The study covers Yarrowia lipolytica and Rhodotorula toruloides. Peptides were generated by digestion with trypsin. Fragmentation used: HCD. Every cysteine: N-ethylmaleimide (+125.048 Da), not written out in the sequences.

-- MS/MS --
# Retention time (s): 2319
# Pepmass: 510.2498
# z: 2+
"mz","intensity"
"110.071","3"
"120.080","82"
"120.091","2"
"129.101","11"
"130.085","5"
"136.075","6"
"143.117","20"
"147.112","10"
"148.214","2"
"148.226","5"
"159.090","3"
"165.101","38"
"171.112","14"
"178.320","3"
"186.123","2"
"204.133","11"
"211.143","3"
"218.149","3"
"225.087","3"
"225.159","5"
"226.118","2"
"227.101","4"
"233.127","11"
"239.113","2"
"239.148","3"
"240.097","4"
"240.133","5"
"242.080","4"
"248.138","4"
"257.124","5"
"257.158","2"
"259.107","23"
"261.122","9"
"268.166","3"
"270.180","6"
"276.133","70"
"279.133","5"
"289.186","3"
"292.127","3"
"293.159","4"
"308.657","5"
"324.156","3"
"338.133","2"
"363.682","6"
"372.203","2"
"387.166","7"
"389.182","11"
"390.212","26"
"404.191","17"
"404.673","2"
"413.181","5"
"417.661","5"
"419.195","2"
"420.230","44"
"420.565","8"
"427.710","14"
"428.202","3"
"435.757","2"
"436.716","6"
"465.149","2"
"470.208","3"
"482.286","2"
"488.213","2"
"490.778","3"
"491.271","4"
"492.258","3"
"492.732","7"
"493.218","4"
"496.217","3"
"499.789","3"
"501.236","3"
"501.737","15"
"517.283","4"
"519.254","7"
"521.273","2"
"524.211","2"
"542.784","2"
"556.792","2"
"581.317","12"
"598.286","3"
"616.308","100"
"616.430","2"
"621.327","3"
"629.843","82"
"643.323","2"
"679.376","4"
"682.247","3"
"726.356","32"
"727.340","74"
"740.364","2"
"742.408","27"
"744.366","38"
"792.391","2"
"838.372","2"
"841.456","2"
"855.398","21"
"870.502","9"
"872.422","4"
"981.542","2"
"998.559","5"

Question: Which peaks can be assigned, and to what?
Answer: 147.112 y1, 204.133 y2, 390.212 y3, 519.254 y4, 616.308 y5, 308.657 y5++, 744.366 y6, 872.422 y7, 436.716 y7++, 276.133 b2, 404.191 b3, 129.101 y1-H2O, 130.085 y1-NH3, 186.123 y2-H2O, 372.203 y3-H2O, 726.356 y6-H2O, 727.340 y6-NH3, 363.682 y6-H2O++, 855.398 y7-NH3, 427.710 y7-H2O++, 428.202 y7-NH3++, 259.107 b2-NH3, 387.166 b3-NH3, 248.138 a2, 501.737 p-NH3++, 226.118 QP internal, 227.101 PE internal, 257.124 QQ internal, 413.181 PEW internal, 120.080 F immonium, 159.090 W immonium

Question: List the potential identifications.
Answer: FQQPEWGK
Estimated probability: 0.99

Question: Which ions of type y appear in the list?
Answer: y1, y2, y3, y4, y5, y6 and y7.

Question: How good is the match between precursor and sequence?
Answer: theoretical_mz=510.2509; error=-2.1 ppm.